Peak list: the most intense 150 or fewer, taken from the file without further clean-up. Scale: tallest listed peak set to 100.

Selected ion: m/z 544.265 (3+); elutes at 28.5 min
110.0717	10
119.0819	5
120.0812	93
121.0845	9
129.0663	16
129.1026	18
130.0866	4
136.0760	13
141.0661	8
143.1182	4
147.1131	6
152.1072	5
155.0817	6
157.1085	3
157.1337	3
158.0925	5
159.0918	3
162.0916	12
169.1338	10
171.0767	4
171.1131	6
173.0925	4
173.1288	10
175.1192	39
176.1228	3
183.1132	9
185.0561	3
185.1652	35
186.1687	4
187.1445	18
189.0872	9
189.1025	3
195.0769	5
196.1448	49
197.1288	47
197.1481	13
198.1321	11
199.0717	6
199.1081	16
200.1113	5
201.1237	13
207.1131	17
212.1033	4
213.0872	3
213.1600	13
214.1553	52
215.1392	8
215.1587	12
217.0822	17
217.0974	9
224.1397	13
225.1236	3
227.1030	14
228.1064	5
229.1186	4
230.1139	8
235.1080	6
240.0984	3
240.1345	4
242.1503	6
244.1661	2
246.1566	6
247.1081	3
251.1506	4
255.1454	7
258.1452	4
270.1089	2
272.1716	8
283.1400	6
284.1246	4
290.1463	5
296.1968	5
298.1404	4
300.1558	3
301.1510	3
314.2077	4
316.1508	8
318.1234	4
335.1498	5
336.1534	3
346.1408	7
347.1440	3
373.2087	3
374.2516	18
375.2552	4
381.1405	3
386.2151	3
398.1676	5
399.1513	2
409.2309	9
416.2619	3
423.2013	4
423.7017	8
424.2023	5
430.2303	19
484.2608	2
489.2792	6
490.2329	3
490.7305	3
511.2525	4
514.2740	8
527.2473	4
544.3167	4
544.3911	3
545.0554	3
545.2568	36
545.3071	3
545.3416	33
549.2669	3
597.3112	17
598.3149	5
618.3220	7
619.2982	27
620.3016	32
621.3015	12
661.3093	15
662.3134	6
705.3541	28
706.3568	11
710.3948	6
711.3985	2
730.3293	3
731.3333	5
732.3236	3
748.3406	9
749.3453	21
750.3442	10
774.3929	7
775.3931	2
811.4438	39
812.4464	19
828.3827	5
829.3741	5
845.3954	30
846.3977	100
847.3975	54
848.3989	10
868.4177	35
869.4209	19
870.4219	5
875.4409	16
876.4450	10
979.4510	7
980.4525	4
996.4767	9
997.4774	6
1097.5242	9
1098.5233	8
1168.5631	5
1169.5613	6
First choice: FSEVATQYSEDKAR (confident)
Theoretical neutral mass: 1629.7635 Da | Bonds covered: 11 of 13 | Source protein: Peptidyl-prolyl cis-trans isomerase NIMA-interacting 4 (Pin4, Q9CWW6) | Measured neutral mass: 1629.773 Da | Stretches of unproven order: F1-S2, E3-V4
Peak assignments: 120.0812 (immonium F), 121.0845 (immonium F M+1), 136.0760 (immonium Y), 157.1085 (y(1)-H2O), 158.0925 (y(1)-NH3), 175.1192 (y(1)), 176.1228 (y(1) M+1), 207.1131 (a(2)), 217.0974 (b(2)-H2O), 235.1080 (b(2)), 246.1566 (y(2)), 298.1404 (internal-SEV-H2O), 300.1558 (internal-EVA), 301.1510 (y(5)-NH3(2+)), 316.1508 (internal-SEV), 346.1408 (b(3)-H2O), 347.1440 (b(3)-H2O M+1), 374.2516 (y(3)), 375.2552 (y(3) M+1), 489.2792 (y(4)), 490.2329 (y(8)-NH3(2+)), 490.7305 (y(8)-NH3(2+) M+1), 549.2669 (y(9)(2+)), 618.3220 (y(5)), 705.3541 (y(6)), 706.3568 (y(6) M+1), 868.4177 (y(7)), 869.4209 (y(7) M+1), 870.4219 (y(7) M+2), 979.4510 (y(8)-NH3), 980.4525 (y(8)-NH3 M+1), 996.4767 (y(8)), 997.4774 (y(8) M+1), 1097.5242 (y(9)), 1098.5233 (y(9) M+1), 1168.5631 (y(10)), 1169.5613 (y(10) M+1)

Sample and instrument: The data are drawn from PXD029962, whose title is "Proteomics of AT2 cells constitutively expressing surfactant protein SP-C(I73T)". Organism of origin: Mus musculus. Experimental condition: strain: C57BL/6J; material: isolated lung alveolar type 2 cells; genotype: Sftpc I73T knock-in with Emc3 deletion in AT2 cells (I73T/CreERT;Emc3 flox/flox). Digestion enzyme: trypsin. Instrument: Q Exactive HF, HCD.